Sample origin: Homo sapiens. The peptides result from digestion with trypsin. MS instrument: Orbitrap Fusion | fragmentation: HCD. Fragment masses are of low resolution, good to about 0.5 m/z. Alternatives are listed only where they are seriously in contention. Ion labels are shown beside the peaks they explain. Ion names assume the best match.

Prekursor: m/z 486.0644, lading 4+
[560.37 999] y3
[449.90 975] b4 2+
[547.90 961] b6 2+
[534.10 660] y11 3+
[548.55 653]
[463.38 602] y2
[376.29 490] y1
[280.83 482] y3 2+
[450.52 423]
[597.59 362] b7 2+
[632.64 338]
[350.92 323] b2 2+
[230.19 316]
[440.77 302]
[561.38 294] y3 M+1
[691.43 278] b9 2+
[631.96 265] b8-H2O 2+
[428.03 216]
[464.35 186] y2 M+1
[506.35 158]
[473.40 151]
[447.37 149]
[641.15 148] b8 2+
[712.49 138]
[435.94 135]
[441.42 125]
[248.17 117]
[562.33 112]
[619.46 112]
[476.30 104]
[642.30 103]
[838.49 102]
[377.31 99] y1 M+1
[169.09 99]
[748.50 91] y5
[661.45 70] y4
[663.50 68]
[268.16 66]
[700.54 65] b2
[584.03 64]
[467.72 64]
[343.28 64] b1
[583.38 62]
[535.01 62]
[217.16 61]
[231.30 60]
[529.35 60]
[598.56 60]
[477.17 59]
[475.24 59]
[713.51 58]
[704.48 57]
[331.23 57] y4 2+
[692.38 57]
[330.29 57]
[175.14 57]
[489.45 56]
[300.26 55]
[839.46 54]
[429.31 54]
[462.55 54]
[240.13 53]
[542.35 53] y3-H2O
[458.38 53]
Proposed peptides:
1. [TMT6plex]-IK[TMT6plex]PTPVVSTPSK[TMT6plex]	confident, 99%
Modified residues: a TMT 6/10/11-plex tag on the N-terminus, a TMT 6/10/11-plex tag on K2 and a TMT 6/10/11-plex tag on K12
Molecular formula: C81[13C]12H160N17[15N]3O23
Calculated mass: 1940.2279 Da
Explained intensity: 59%
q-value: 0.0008
From protein: Nucleoprotein TPR (TPR, P12270)